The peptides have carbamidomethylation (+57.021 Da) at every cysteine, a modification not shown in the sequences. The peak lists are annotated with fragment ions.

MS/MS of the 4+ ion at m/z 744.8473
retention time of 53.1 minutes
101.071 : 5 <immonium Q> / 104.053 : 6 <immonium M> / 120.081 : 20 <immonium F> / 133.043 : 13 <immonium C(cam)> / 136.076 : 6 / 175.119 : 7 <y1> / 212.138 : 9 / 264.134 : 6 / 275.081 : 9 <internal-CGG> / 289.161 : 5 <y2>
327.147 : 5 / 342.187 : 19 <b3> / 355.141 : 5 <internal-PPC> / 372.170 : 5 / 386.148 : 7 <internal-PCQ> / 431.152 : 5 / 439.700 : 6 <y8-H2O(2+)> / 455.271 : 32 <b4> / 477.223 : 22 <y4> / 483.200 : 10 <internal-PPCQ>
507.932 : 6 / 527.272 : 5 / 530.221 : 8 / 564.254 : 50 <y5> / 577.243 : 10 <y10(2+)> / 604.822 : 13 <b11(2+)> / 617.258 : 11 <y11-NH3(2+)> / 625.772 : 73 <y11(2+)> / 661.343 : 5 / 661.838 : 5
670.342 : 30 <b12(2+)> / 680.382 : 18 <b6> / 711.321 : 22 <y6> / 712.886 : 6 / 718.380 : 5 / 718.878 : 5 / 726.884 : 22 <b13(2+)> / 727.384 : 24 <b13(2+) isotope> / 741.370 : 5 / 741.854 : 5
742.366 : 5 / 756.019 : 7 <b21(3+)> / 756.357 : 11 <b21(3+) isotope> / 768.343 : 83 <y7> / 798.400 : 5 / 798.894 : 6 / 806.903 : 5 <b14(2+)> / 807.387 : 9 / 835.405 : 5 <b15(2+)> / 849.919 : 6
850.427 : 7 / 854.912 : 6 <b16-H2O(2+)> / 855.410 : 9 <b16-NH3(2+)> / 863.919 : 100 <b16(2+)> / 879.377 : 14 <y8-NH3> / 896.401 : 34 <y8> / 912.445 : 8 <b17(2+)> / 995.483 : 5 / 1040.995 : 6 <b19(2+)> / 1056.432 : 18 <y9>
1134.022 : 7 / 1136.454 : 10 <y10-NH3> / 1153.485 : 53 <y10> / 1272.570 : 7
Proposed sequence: GQRLPQKGDVEMLCGGPPCQGFSGMNR
Match confidence: 99%
Modified residues: only the fixed ones
Error: -0.7 ppm
Matched intensity: 85%
Bonds covered: 18 of 26

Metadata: Organism(s): Homo sapiens. Sample conditions: extract: whole proteome; method: triplex SILAC (light/medium/heavy), basic reversed-phase fractionation, Q Exactive; silac mix: light lenalidomide 1 uM, medium lenalidomide 10 uM, heavy DMSO; fraction: 08. Enzyme used for proteolysis: trypsin. Fragmentation method: HCD.